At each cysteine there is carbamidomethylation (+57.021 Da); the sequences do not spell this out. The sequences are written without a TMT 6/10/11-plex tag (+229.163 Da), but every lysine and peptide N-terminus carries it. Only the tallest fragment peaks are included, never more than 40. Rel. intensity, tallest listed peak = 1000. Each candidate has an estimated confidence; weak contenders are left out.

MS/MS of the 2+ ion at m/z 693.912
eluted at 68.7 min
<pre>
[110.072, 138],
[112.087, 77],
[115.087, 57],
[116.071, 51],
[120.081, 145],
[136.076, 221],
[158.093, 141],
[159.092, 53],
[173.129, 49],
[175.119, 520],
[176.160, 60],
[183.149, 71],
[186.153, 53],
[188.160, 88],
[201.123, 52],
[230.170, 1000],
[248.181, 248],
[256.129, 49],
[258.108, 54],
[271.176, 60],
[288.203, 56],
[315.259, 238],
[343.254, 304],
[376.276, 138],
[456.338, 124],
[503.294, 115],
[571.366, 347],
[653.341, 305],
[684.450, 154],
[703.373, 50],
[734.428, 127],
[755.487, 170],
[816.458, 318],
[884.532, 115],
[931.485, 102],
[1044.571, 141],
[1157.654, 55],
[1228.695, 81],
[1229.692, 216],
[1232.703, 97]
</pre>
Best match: LIDLAEQSIR
Match confidence: almost certain
PTMs: only the fixed ones
Share of listed intensity explained: 65%
Bond coverage: 8 of 9
Fragment matches: [(112.09, "R-NH3 immonium"), (158.09, "y1-NH3+"), (173.13, "int(SI-CO)"), (175.12, "y1+"), (201.12, "int(SI)"), (230.17, "intact tag"), (258.11, "int(EQ)"), (271.18, "y2-NH3+"), (288.20, "y2+"), (315.26, "a1+"), (343.25, "b1+"), (456.34, "b2+"), (503.29, "y4+"), (571.37, "b3+"), (684.45, "b4+"), (703.37, "y6+"), (755.49, "b5+"), (816.46, "y7+"), (884.53, "b6+"), (931.49, "y8+"), (1044.57, "y9+")]

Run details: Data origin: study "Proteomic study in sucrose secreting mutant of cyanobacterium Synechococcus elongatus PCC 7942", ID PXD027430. Derived from Synechococcus elongatus PCC 7942 = FACHB-805. Recorded for this sample: strain: PCC 7942. Digestion enzyme: trypsin. Instrument: Q Exactive HF.